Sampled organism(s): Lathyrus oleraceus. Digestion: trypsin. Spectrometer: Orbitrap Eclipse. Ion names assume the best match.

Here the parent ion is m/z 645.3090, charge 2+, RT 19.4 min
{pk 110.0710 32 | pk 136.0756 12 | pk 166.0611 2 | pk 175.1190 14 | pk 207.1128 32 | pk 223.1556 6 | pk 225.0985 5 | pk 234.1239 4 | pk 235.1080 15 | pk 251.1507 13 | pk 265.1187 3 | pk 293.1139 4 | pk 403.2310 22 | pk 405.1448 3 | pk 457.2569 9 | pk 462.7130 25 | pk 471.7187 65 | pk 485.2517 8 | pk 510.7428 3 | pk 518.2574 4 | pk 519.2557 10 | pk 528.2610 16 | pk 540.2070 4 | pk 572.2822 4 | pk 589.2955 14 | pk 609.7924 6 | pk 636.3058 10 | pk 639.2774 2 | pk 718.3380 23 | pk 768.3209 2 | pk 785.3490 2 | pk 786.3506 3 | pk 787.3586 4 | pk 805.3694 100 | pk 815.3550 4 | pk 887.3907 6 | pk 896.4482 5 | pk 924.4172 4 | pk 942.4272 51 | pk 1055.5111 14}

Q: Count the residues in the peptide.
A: The peptide has 11 residues.

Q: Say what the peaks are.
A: 175.12 = y1, 403.23 = y3, 518.26 = y4, 589.30 = y5, 718.34 = y6, 805.37 = y7, 942.43 = y8, 471.72 = y8++, 1055.51 = y9, 528.26 = y9++, 609.79 = y10++, 235.11 = b2, 485.25 = b4, 572.28 = b5, 887.39 = b8, 787.36 = y7-H2O, 924.42 = y8-H2O, 462.71 = y8-H2O++, 519.26 = y9-H2O++, 207.11 = a2, 457.26 = a4, 636.31 = p-H2O++, 223.16 = int LH-CO, 225.10 = int HS, 251.15 = int LH, 110.07 = imm(H), 136.08 = imm(Y)

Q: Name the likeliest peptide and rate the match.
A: AYLHSEADVER (prob. 0.99)

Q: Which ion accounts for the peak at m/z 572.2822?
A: The ion b5 gives the peak at m/z 572.2822; it corresponds to the first 5 residues (AYLHS), charge 1+.

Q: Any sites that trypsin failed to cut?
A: No missed cleavages.

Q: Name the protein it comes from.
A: Magnesium-protoporphyrin IX methyltransferase C-terminal domain-containing protein (KIW84_071032, A0A9D4VH96, Pisum sativum), residues 279 to 289.